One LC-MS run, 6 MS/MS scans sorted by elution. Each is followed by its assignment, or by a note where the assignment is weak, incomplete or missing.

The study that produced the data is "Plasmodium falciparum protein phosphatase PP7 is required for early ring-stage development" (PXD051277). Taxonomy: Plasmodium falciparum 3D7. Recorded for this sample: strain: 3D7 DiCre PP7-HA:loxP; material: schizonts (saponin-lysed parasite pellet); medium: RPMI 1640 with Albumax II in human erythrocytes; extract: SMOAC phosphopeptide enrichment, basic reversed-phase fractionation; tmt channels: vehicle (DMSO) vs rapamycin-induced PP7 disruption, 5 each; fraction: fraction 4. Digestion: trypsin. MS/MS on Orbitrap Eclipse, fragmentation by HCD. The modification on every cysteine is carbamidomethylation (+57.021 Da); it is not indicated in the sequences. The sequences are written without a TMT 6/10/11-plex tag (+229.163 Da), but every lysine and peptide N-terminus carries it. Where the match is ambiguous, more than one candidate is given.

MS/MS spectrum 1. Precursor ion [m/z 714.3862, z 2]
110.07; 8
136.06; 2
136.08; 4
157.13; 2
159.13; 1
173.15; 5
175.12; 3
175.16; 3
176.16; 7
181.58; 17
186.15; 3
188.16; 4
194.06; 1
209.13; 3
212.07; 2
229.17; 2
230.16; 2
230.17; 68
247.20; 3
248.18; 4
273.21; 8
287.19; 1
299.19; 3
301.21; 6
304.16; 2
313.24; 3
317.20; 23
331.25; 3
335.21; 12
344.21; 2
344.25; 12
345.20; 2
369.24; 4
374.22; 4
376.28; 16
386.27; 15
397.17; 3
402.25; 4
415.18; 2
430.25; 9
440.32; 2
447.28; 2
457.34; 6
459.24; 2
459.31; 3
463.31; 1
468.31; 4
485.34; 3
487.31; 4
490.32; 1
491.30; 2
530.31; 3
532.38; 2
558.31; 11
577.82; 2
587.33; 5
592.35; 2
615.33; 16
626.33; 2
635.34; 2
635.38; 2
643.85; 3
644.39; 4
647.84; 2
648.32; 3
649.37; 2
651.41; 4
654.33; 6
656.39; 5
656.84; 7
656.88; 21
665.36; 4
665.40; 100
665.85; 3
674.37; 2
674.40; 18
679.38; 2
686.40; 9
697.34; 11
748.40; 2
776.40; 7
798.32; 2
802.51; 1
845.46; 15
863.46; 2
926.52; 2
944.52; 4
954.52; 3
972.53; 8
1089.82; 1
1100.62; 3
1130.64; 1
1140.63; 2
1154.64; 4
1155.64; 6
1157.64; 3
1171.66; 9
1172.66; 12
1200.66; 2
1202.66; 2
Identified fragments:
| m/z | ion |
|---|---|
| 376.28 | y1 +K |
| 592.35 | y3 +SE |
| 679.38 | y4 +S |
| 386.27 | b1 +R |
| 485.34 | b2 +V |
| 487.31 | y2-H2O |
| 748.40 | y5-H3PO4 |
| 415.18 | y5-NH3++ |
| 845.46 | y6-H3PO4 |
| 944.52 | y7-H3PO4 |
| 468.31 | b2-NH3 |
| 954.52 | b7-H3PO4 |
| 457.34 | a2 |
| 665.40 | prec-H3PO4++ |
| 230.17 | whole tag |
Candidates:
- RVPS[Phospho]SSEK (fairly confident, 95%)
Formula: C52[13C]8H105N14[15N]2O21P | Protein match: Uncharacterized protein (PF3D7_0932000, C0H583) | Residues: 13-20

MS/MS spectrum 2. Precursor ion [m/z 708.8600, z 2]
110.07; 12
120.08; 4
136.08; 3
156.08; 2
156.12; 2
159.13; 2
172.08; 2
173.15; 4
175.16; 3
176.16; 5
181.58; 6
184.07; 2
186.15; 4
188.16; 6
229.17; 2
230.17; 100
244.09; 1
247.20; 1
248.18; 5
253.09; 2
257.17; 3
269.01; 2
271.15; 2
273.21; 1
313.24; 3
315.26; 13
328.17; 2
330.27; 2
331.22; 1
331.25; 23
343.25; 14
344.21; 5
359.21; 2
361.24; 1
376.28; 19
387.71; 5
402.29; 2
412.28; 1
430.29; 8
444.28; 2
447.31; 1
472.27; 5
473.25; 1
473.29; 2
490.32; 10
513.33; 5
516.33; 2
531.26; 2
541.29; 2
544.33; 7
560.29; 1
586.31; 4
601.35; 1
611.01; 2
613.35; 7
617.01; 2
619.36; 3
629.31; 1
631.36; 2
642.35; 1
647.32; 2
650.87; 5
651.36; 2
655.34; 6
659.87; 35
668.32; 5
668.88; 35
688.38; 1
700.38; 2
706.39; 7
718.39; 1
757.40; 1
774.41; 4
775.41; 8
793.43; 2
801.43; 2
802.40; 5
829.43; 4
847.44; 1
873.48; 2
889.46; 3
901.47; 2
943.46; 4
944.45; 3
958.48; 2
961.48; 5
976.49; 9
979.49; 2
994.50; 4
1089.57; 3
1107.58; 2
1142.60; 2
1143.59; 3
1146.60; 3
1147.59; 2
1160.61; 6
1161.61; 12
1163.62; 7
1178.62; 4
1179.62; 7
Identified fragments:
| m/z | ion |
|---|---|
| 376.28 | y1 +K |
| 490.32 | y2 +N |
| 619.36 | y3 +E |
| 706.39 | y4 +S |
| 343.25 | b1 +L |
| 430.29 | b2 +S |
| 544.33 | b3 +N |
| 473.29 | y2-NH3 |
| 601.35 | y3-H2O |
| 688.38 | y4-H2O |
| 775.41 | y5-H3PO4 |
| 889.46 | y6-H3PO4 |
| 976.49 | y7-H3PO4 |
| 412.28 | b2-H2O |
| 613.35 | b4-H3PO4 |
| 700.38 | b5-H3PO4 |
| 829.43 | b6-H3PO4 |
| 943.46 | b7-H3PO4 |
| 315.26 | a1 |
| 402.29 | a2 |
| 516.33 | a3 |
| 659.87 | prec-H3PO4++ |
| 230.17 | whole tag |
Candidates:
- LSNS[Phospho]SENK (tentative, 55%)
- LSNSS[Phospho]ENK (tentative, 45%)
The doubt is over which residue is modified.
Protein match: Transcription factor with AP2 domain(S) (PF3D7_0212100, O96201) | Residues: 1798-1805

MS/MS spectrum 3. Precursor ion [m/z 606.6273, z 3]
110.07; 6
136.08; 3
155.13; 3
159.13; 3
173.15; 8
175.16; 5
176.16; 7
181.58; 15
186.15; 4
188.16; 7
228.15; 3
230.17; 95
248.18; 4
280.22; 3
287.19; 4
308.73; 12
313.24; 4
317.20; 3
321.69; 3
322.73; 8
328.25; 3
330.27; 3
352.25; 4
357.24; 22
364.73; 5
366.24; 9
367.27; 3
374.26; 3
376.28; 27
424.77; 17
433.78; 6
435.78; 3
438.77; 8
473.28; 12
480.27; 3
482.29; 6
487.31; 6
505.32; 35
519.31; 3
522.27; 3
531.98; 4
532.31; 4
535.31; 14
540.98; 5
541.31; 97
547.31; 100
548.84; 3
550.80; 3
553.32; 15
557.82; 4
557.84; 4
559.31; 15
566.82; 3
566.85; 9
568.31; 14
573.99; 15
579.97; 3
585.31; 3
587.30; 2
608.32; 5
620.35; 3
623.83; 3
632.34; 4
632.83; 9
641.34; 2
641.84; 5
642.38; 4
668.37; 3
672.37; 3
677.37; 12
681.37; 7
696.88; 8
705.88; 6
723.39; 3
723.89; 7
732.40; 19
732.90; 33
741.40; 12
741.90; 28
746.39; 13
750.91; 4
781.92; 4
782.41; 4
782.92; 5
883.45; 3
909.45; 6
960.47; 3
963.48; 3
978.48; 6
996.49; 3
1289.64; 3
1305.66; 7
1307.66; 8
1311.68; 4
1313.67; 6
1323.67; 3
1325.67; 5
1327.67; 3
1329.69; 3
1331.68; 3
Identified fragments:
| m/z | ion |
|---|---|
| 376.28 | y1 +K |
| 505.32 | y2 +E |
| 620.35 | y3 +D |
| 677.37 | y4 +G |
| 287.19 | b1 +G |
| 322.73 | b2++ +K |
| 487.31 | y2-H2O |
| 746.39 | y5-H3PO4 |
| 909.45 | y6-H3PO4 |
| 357.24 | b3-H3PO4++ |
| 438.77 | b4-H3PO4++ |
| 522.27 | b5-H3PO4++ |
| 136.08 | immonium Y |
| 230.17 | whole tag |
Candidates:
- GKS[Phospho]YS[Phospho]GDEK (confident, 98%)
Formula: C64[13C]12H125N14[15N]3O29P2 | Protein match: Trophozoite exported protein 1 (TEX1, Q6LFN2) | Residues: 270-278

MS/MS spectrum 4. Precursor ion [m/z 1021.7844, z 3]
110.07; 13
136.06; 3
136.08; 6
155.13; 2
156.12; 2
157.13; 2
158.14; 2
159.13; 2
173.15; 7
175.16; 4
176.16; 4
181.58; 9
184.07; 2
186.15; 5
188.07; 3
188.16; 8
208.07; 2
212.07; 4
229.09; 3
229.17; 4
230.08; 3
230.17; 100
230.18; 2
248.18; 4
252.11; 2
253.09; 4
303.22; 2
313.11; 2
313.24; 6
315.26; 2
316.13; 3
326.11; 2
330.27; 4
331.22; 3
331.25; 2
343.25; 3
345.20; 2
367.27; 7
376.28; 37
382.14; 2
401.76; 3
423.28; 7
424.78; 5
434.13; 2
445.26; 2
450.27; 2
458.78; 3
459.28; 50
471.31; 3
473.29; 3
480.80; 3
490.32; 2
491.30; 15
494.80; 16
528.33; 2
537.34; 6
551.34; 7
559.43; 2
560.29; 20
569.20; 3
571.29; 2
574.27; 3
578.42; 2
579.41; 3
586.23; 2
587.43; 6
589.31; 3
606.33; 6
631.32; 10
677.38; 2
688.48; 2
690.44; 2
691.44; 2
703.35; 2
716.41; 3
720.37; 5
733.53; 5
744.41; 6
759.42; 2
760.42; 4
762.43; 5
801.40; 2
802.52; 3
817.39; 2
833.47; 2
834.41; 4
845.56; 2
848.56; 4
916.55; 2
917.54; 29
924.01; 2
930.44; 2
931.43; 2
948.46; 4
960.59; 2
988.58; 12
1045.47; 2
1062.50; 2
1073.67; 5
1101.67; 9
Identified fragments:
| m/z | ion |
|---|---|
| 376.28 | y1 +K |
| 733.53 | y2 +K |
| 367.27 | y2++ |
| 848.56 | y3 +D |
| 424.78 | y3++ |
| 331.22 | b1 +T |
| 445.26 | b2 +N |
| 560.29 | b3 +D |
| 631.32 | b4 +A |
| 744.41 | b5 +I |
| 473.29 | y4-H2O++ |
| 931.43 | y11-NH3++ |
| 303.22 | a1 |
| 716.41 | a5 |
| 136.08 | immonium Y |
| 230.17 | whole tag |
Candidates:
- TNDAICS[Phospho]NES[Phospho]YNNNNDDKK (tentative, 45%)
- TNDAICS[Phospho]NESY[Phospho]NNNNDDKK (doubtful, 30%)
- TNDAICSNES[Phospho]Y[Phospho]NNNNDDKK (doubtful, 15%)
The doubt is over which residue is modified.
Protein match: Tripartite motif protein, putative (PF3D7_1307900, Q8IEN6) | Residues: 531-549

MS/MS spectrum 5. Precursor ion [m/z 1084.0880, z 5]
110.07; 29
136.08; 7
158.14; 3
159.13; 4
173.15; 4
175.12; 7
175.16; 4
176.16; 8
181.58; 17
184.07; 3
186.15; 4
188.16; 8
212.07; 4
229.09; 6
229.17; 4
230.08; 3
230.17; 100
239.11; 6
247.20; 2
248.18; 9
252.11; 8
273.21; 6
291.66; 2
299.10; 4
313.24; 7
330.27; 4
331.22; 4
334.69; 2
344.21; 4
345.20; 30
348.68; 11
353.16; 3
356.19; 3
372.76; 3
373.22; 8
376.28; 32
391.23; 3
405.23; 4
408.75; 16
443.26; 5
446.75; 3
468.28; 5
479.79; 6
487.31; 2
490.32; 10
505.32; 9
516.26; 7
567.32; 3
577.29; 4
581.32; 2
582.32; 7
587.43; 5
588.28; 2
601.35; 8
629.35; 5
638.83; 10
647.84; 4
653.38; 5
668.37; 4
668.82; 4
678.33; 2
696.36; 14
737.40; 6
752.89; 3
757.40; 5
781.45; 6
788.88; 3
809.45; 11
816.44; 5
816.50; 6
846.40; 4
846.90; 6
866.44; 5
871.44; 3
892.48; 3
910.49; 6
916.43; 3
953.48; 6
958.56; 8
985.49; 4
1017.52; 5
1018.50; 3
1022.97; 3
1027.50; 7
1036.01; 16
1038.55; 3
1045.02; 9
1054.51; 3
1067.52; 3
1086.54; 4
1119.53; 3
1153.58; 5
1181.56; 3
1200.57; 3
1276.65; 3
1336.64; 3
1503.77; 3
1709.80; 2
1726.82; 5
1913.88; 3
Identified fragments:
| m/z | ion |
|---|---|
| 175.12 | y1 +R |
| 373.22 | y3 +PT |
| 958.56 | y6 +NNK |
| 479.79 | y6++ |
| 1503.77 | y11 |
| 587.43 | b1 +K |
| 816.50 | b3 +ND |
| 408.75 | b3++ |
| 356.19 | y3-NH3 |
| 443.26 | b4-H3PO4++ |
| 581.32 | b6-H3PO4++ |
| 1276.65 | b7-H3PO4 |
| 638.83 | b7-H3PO4++ |
| 788.88 | b10-H3PO4++ |
| 846.40 | b11-H3PO4++ |
| 110.07 | immonium H |
| 230.17 | whole tag |
| 846.90 | b11-H3PO4++ iso1 |
Candidates:
- KNDS[Phospho]FEDANDDTHNVNDS[Phospho]FNNDKAENDNTNTDNNKPTR (tentative, 60%)
- KNDS[Phospho]FEDANDDT[Phospho]HNVNDSFNNDKAENDNTNTDNNKPTR (doubtful, 25%)
- something else (doubtful, 15%)
The doubt is over which residue is modified.

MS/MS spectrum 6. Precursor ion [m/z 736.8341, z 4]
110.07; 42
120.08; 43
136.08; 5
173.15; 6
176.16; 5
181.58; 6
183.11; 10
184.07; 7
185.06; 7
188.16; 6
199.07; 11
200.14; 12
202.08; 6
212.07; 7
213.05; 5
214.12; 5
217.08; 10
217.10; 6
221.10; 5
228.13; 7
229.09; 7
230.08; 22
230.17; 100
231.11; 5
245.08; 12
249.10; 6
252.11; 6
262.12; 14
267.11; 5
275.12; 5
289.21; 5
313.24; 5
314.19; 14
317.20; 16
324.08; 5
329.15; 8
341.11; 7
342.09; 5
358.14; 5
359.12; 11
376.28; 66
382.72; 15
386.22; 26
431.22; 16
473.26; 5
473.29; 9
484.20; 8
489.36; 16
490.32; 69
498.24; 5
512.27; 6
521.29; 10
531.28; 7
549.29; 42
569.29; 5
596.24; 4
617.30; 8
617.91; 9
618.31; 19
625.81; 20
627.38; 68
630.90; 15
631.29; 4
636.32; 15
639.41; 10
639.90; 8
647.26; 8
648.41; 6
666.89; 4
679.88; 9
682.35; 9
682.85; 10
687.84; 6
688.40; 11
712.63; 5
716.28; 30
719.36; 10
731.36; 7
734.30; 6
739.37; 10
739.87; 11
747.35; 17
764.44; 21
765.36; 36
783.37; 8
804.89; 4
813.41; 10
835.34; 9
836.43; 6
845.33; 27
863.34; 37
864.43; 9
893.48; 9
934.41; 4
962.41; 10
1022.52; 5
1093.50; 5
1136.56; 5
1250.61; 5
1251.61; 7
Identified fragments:
| m/z | ion |
|---|---|
| 376.28 | y1 +K |
| 490.32 | y2 +N |
| 627.38 | y3 +H |
| 314.19 | y3++ |
| 764.44 | y4 +H |
| 382.72 | y4++ |
| 893.48 | y5 +E |
| 1022.52 | y6 +E |
| 1136.56 | y7 +N |
| 1250.61 | y8 +N |
| 625.81 | y8++ |
| 682.35 | y9++ +I |
| 739.37 | y10++ +N |
| 317.20 | b1 +S |
| 484.20 | b2 +S[Phospho] |
| 647.26 | b3 +Y |
| 734.30 | b4 +S |
| 863.34 | b5 +E |
| 962.41 | b6 +V |
| 473.29 | y2-NH3 |
| 617.30 | y8-NH3++ |
| 386.22 | b2-H3PO4 |
| 549.29 | b3-H3PO4 |
| 636.32 | b4-H3PO4 |
| 716.28 | b4-H2O |
| 765.36 | b5-H3PO4 |
| 845.33 | b5-H2O |
| 864.43 | b6-H3PO4 |
| 1093.50 | b8-H3PO4 |
| 289.21 | a1 |
| 835.34 | a5 |
| 934.41 | a6 |
| 199.07 | int SE-H2O |
| 200.14 | int NI-CO |
| 202.08 | int ND-CO |
| 214.12 | int VN |
| 217.08 | int SE |
| 228.13 | int NI |
| 229.09 | int NN |
| 230.08 | int ND |
| 245.08 | int DE |
| 249.10 | int EH-H2O |
| 252.11 | int HN |
| 262.12 | int FN |
| 267.11 | int EH |
| 275.12 | int HH |
| 329.15 | int VND |
| 341.11 | int NDE-H2O |
| 358.14 | int NNE |
| 359.12 | int NDE |
| 110.07 | immonium H |
| 120.08 | immonium F |
| 136.08 | immonium Y |
| 230.17 | whole tag |
| 682.85 | y9++ iso1 |
| 739.87 | y10++ iso1 |
| 1251.61 | y8 iso1 |
Candidates:
- SS[Phospho]YSEVNDEFNINNEEHHNK (confident, 98%)
Formula: C116[13C]8H185N32[15N]2O47P | Protein match: Rhoptry protein (PF3D7_1466900, Q8IKG8) | Residues: 246-265